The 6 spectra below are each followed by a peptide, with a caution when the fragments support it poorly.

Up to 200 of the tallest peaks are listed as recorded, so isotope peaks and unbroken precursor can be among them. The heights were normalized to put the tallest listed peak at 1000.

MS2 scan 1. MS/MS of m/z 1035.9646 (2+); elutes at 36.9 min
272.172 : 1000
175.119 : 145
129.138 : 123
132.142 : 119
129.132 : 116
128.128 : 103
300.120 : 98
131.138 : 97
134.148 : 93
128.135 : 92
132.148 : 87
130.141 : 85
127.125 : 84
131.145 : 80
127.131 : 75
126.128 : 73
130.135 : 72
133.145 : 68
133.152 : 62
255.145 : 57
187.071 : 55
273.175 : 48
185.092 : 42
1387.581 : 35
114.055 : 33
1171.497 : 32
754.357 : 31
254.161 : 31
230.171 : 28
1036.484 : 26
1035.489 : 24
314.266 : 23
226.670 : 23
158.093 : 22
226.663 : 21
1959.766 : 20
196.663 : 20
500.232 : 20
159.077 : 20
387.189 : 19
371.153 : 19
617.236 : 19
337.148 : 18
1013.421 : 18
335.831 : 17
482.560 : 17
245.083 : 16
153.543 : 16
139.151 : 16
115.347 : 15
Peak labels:
175.119: y1 +R
272.172: y2 +P
114.055: b1 +[Acetyl]-A
185.092: b2 +A
300.120: b3 +D
500.232: b5 +IS
158.093: y1-NH3
254.161: y2-H2O
255.145: y2-NH3
159.077: int(AD-CO)
187.071: int(AD)
387.189: int(ADIS)
754.357: int(DC[Methylthio]K[TMTpro]G)
126.128: reporter ion
127.125: reporter ion
127.131: reporter ion
128.128: reporter ion
128.135: reporter ion
129.132: reporter ion
129.138: reporter ion
130.135: reporter ion
130.141: reporter ion
131.138: reporter ion
131.145: reporter ion
132.142: reporter ion
132.148: reporter ion
133.145: reporter ion
133.152: reporter ion
134.148: reporter ion
273.175: y2 13C
Putative IDs:
1. [Acetyl]-AADISESSGADC[Methylthio]K[TMTpro]GDPR, 0.90
Explained intensity: 88%; Source protein: Density-regulated protein (DENR, O43583); Species: Homo sapiens

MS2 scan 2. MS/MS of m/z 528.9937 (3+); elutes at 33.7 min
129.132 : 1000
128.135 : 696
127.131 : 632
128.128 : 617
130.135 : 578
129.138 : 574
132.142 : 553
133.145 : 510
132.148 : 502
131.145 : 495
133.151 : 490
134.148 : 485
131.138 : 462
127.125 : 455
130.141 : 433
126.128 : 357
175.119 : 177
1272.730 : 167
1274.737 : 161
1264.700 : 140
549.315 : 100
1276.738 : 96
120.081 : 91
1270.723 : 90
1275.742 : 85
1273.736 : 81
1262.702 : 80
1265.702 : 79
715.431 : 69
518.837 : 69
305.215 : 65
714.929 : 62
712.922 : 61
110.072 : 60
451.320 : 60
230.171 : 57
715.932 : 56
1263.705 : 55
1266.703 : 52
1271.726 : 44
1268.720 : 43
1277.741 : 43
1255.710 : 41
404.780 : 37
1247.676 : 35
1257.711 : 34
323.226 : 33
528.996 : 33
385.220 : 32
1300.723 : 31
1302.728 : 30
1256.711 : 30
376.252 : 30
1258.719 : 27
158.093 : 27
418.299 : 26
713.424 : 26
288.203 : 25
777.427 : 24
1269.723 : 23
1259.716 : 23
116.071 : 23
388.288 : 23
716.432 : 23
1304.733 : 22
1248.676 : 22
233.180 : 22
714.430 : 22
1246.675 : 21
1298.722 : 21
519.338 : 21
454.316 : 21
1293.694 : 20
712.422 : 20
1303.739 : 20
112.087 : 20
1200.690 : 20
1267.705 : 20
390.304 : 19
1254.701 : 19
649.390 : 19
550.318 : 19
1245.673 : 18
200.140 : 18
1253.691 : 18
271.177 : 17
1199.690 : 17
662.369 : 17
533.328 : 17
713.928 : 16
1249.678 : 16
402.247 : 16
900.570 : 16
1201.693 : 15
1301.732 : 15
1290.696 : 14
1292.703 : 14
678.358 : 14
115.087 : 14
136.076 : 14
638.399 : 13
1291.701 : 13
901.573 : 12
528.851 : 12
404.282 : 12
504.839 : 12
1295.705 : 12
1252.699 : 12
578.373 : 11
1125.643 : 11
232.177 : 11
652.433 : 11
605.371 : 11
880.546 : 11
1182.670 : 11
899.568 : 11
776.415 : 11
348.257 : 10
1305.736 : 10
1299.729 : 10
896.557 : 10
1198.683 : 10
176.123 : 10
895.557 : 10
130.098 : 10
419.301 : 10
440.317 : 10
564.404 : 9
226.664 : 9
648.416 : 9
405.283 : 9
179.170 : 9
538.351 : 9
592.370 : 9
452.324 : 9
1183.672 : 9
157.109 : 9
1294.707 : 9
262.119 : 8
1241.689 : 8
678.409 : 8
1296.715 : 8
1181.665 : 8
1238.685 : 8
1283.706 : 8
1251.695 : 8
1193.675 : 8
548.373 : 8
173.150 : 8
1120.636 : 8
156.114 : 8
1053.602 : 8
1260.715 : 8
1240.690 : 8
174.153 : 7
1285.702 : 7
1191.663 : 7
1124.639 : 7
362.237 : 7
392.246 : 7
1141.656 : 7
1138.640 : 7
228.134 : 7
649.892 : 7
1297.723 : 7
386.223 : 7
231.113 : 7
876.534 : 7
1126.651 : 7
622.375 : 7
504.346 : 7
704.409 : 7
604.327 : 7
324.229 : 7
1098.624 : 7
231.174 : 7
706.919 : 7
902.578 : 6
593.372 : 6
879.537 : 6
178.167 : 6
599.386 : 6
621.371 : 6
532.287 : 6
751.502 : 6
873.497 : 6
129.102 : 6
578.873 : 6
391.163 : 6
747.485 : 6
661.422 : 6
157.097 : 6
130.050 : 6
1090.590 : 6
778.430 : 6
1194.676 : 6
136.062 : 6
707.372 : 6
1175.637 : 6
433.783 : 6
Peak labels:
175.119: y1 +R
288.203: y2 +I
402.247: y3 +N
549.315: y4 +F
678.358: y5 +E
777.427: y6 +V
605.371: y7^2 +K[TMTpro]
376.252: b1 +[TMTpro]-A
404.780: b2^2 +K[TMTpro]
454.316: b3^2 +V
518.837: b4^2 +E
592.370: b5^2 +F
649.390: b6^2 +N
157.109: y1-H2O
158.093: y1-NH3
271.177: y2-NH3
385.220: y3-NH3
532.287: y4-NH3
348.257: a1
528.996: precursor^3
391.163: int(EFN)
661.422: int(K[TMTpro]VE)
112.087: imm(R-NH3)
120.081: imm(F)
305.215: tag ion
126.128: reporter ion
127.125: reporter ion
127.131: reporter ion
128.128: reporter ion
128.135: reporter ion
129.132: reporter ion
129.138: reporter ion
130.135: reporter ion
130.141: reporter ion
131.138: reporter ion
131.145: reporter ion
132.142: reporter ion
132.148: reporter ion
133.145: reporter ion
133.151: reporter ion
134.148: reporter ion
176.123: y1 13C
386.223: y3-NH3 13C
405.283: b2^2 13C
519.338: b4^2 13C
550.318: y4 13C
649.892: b6^2 13C
778.430: y6 13C
Putative IDs:
1. [TMTpro]-AK[TMTpro]VEFNIR, 0.99
Explained intensity: 75%; Source protein: SERPINE1 mRNA-binding protein 1 (SERBP1, Q8NC51); Species: Homo sapiens

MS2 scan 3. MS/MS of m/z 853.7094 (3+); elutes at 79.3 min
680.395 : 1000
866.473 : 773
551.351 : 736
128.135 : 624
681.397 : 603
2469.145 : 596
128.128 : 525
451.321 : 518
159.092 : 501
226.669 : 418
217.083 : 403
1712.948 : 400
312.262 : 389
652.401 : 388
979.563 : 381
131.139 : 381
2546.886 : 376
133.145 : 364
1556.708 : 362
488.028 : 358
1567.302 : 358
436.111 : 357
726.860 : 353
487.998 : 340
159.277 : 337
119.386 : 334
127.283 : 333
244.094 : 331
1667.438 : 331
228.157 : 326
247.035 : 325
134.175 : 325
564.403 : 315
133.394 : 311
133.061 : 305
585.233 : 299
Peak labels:
551.351: b2 +[TMTpro]-FV
680.395: b3 +E
866.473: b4 +W
979.563: b5 +L
244.094: y2-H2O
652.401: a3
159.092: imm(W)
128.128: reporter ion
128.135: reporter ion
131.139: reporter ion
133.145: reporter ion
681.397: b3 13C
Putative IDs:
1. [TMTpro]-FVEWLQNAEEESESEGEEN, 0.60

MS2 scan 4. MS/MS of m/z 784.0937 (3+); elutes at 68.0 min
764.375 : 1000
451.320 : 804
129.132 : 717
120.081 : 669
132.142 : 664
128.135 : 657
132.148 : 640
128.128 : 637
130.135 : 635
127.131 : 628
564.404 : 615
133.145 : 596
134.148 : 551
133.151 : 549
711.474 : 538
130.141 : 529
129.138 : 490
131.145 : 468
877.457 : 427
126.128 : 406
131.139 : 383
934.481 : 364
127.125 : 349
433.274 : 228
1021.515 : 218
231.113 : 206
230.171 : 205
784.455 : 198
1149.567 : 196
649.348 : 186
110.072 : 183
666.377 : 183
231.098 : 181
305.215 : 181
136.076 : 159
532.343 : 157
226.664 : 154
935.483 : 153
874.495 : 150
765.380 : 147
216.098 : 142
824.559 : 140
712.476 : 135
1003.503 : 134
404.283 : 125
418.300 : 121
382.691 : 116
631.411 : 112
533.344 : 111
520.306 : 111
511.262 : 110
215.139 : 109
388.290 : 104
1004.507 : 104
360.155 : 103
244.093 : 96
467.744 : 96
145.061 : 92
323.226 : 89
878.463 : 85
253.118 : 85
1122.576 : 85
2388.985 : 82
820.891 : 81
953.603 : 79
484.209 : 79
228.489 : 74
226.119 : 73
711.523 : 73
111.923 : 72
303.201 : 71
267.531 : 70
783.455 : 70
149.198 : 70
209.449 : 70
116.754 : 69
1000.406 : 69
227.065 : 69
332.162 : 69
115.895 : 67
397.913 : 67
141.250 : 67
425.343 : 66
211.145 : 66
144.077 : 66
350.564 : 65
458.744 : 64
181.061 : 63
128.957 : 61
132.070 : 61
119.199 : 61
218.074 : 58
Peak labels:
451.320: y1 +K[TMTpro]
564.404: y2 +I
711.474: y3 +F
824.559: y4 +I
953.603: y5 +E
433.274: b1 +[TMTpro]-Q
520.306: b2 +S
649.348: b3 +E
764.375: b4 +D
877.457: b5 +L
934.481: b6 +G
1021.515: b7 +S
1149.567: b8 +Q
1003.503: b7-H2O
145.061: int(GS)
216.098: int(SQ)
231.098: int(TE)
120.081: imm(F)
305.215: tag ion
126.128: reporter ion
127.125: reporter ion
127.131: reporter ion
128.128: reporter ion
128.135: reporter ion
129.132: reporter ion
129.138: reporter ion
130.135: reporter ion
130.141: reporter ion
131.139: reporter ion
131.145: reporter ion
132.142: reporter ion
132.148: reporter ion
133.145: reporter ion
133.151: reporter ion
134.148: reporter ion
712.476: y3 13C
765.380: b4 13C
878.463: b5 13C
935.483: b6 13C
1004.507: b7-H2O 13C
Putative IDs:
1. [TMTpro]-QSEDLGSQFTEIFIK[TMTpro], 0.99
Explained intensity: 76%; Source protein: General vesicular transport factor p115 (USO1, O60763); Species: Homo sapiens

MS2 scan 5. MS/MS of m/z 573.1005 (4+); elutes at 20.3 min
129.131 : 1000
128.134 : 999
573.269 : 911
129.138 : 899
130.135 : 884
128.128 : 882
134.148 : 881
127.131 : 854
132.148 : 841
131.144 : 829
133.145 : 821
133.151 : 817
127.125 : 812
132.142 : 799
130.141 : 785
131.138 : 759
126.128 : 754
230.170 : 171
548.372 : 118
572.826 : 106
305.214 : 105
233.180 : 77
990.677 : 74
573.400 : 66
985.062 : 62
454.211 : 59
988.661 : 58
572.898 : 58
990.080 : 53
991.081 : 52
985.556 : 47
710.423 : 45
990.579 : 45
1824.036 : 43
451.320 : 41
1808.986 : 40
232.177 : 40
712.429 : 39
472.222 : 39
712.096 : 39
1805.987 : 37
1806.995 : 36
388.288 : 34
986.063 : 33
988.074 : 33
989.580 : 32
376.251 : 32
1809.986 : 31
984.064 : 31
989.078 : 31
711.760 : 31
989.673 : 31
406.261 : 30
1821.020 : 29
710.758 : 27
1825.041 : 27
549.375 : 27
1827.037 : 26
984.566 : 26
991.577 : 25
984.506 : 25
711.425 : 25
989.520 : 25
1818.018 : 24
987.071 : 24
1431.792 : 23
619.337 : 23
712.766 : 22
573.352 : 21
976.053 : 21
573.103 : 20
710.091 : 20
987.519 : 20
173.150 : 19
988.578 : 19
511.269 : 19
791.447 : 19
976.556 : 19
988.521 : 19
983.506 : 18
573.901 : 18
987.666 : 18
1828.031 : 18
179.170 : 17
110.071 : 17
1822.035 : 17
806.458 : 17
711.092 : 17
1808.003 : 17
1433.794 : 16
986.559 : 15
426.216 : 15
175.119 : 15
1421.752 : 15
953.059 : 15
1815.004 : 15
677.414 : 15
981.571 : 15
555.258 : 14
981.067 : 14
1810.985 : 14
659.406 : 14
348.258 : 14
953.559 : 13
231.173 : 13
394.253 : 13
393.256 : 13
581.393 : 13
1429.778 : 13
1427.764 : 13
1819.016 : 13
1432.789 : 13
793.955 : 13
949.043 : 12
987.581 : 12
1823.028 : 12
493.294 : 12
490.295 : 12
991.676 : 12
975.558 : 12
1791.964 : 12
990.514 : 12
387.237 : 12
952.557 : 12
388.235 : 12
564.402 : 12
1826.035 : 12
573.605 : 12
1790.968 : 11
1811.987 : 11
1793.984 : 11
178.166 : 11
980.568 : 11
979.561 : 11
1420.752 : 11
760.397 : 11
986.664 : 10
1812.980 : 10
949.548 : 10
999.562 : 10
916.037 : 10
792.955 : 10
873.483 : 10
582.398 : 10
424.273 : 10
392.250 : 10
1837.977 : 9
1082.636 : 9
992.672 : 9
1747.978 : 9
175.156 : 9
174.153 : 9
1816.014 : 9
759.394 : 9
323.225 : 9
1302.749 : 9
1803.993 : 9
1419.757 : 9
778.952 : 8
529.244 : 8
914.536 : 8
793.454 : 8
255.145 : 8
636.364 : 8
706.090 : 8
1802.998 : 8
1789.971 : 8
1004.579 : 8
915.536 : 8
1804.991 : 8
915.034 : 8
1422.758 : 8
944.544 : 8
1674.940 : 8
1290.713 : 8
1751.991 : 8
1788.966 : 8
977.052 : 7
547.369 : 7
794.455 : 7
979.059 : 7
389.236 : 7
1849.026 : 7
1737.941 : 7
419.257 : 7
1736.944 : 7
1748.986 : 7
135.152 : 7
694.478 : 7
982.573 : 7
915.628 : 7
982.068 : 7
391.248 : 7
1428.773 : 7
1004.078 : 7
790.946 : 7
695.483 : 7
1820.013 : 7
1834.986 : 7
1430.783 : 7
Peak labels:
451.320: y1 +K[TMTpro]
548.372: y2 +P
677.414: y3 +E
806.458: y4 +E
376.251: b1 +[TMTpro]-A
490.295: b2 +N
619.337: b3 +E
659.406: y3-H2O
348.258: a1
573.103: precursor^4
305.214: tag ion
126.128: reporter ion
127.125: reporter ion
127.131: reporter ion
128.128: reporter ion
128.134: reporter ion
129.131: reporter ion
129.138: reporter ion
130.135: reporter ion
130.141: reporter ion
131.138: reporter ion
131.144: reporter ion
132.142: reporter ion
132.148: reporter ion
133.145: reporter ion
133.151: reporter ion
134.148: reporter ion
135.152: reporter ion
549.375: y2 13C
573.352: precursor^4 13C
573.605: precursor^4 13C2
Putative IDs:
1. [TMTpro]-ANEK[TMTpro]K[TMTpro]EEPK[TMTpro], 0.90
Explained intensity: 77%; Source protein: Small EDRK-rich factor 2 (SERF2, P84101); Species: Homo sapiens

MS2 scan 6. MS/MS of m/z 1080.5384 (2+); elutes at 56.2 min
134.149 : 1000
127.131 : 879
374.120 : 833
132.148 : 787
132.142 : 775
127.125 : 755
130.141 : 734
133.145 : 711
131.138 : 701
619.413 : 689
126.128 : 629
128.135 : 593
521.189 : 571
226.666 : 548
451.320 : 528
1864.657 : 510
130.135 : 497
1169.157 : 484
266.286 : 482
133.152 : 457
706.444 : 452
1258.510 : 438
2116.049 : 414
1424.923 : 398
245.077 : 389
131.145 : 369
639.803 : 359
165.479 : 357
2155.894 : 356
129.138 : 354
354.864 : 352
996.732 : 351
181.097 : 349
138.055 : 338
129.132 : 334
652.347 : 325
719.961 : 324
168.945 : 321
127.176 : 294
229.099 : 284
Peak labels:
451.320: y1 +K[TMTpro]
619.413: y3 +PA
706.444: y4 +S
245.077: b2 +[Acetyl]-SD
374.120: b3 +E
521.189: b4 +F
126.128: reporter ion
127.125: reporter ion
127.131: reporter ion
128.135: reporter ion
129.132: reporter ion
129.138: reporter ion
130.135: reporter ion
130.141: reporter ion
131.138: reporter ion
131.145: reporter ion
132.142: reporter ion
132.148: reporter ion
133.145: reporter ion
133.152: reporter ion
134.149: reporter ion
Putative IDs:
1. [Acetyl]-SDEFSLADALPEHSPAK[TMTpro], 0.90
Explained intensity: 64%; Source protein: MAPK-interacting and spindle-stabilizing protein-like (MAPK1IP1L, Q8NDC0); Species: Homo sapiens

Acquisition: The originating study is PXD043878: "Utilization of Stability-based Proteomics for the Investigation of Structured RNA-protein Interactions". The sample comes from Homo sapiens. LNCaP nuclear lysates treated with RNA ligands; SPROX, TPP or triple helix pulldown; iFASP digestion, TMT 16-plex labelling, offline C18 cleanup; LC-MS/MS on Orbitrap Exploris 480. Experimental condition: strain: LNCaP; material: nuclear lysate. Peptides were produced with trypsin as the protease. Fragmentation was carried out by HCD, with Orbitrap Exploris 480 as the instrument.